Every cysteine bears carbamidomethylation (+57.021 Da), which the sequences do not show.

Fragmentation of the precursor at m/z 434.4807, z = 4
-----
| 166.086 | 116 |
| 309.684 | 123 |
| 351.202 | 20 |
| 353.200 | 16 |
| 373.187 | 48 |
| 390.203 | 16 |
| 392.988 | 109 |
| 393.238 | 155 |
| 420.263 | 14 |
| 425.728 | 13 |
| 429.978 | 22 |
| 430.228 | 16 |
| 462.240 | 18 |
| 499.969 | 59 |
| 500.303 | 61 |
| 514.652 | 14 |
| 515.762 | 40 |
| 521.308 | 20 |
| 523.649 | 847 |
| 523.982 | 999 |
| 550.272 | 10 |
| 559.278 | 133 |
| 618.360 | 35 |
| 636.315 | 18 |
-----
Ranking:
  RRNGTGPAGYSPGIGKF, probability 0.90
Theoretical neutral mass: 1733.8962 Da
Precursor mass error: -1.4 ppm
Share of listed intensity explained: 22%
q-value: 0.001
Protein: Chlorophyll a-b binding protein, chloroplastic (lhcb5, Q9FEK6)
Position in protein: 183-199
Taxon: Chlamydomonas reinhardtii
Precursor neutral mass: 1733.894 Da
Residues the ladder does not order: R1-Y10, G15-K16
Annotation:
- 166.086: y1
- 309.684: y6 2+
- 351.202: y3
- 353.200: y7 2+
- 373.187: b11 3+
- 425.728: y8-H2O 2+
- 429.978: precursor-H2O 4+
- 430.228: precursor-NH3 4+
- 462.240: b14 3+
- 515.762: b10 2+
- 521.308: y5
- 550.272: b11-H2O 2+
- 559.278: b11 2+
- 618.360: y6
- 636.315: b13 2+

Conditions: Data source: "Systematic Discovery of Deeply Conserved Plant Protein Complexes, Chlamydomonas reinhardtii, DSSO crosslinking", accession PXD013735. Sampled organism(s): Chlamydomonas reinhardtii. Co-fractionation and crosslinking mass spectrometry to discover conserved protein complexes in Chlamydomonas reinhardtii. A native cell extract was separated by size exclusion chromatography. Each fraction was crosslinked with DSSO and digested with trypsin or chymotrypsin, and each digest was run twice. Recorded for this sample: run type: fraction series; strain: UTEX 90; material: whole-cell native extract; treatment: DSSO crosslinking (0.5 mM, 1 hour); extract: size exclusion chromatography fraction of native extract; fraction: SEC fraction 6. Cleaved with chymotrypsin. The peptide ions were fragmented by CID; the mass spectrometer was Orbitrap Fusion Lumos.